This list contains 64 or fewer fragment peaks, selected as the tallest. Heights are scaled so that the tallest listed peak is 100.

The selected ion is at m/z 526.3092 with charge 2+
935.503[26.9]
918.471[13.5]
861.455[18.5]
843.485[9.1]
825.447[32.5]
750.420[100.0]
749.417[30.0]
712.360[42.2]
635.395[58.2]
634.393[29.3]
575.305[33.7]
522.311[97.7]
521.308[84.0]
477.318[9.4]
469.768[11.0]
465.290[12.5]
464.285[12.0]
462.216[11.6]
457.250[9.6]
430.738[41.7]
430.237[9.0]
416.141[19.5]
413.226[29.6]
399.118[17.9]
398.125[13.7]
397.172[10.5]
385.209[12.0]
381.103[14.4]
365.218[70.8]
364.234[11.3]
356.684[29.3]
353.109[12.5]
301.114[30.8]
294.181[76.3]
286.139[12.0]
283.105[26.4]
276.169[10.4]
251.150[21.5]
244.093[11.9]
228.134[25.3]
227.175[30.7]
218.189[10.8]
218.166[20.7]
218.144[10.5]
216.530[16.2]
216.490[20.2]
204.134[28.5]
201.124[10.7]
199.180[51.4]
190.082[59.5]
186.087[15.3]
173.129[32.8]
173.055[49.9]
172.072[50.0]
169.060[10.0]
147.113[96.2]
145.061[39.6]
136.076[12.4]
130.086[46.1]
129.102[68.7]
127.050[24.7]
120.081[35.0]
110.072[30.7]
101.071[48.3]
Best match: LLLHLEEGK
Reliability: 99%
Molecular formula: C48H82N12O14
Mass error: -3.3 ppm
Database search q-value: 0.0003
Source protein: Unconventional myosin-Va (Myo5a, Q99104)
Protein positions: 38-46
Ion assignments:
- Imm-H, 110.072
- y1-18, 129.102
- y1-17, 130.086
- y1, 147.113
- a2, 199.180
- y2, 204.134
- b2, 227.175
- y6^2, 356.684
- int(LLH), 364.234
- y7^2, 413.226
- y4, 462.216
- y8^2, 469.768
- b4, 477.318
- y5, 575.305
- y6, 712.360
- y7, 825.447

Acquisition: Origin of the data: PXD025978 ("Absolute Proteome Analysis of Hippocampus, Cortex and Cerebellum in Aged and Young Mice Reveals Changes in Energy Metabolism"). The sample under study is from Mus musculus. Experimental condition: strain: C57BL/10J; extract: SDS lysate, MED FASP LysC and trypsin digest. Protease for the digest: trypsin. MS2 spectra: HCD, acquired on Q Exactive HF.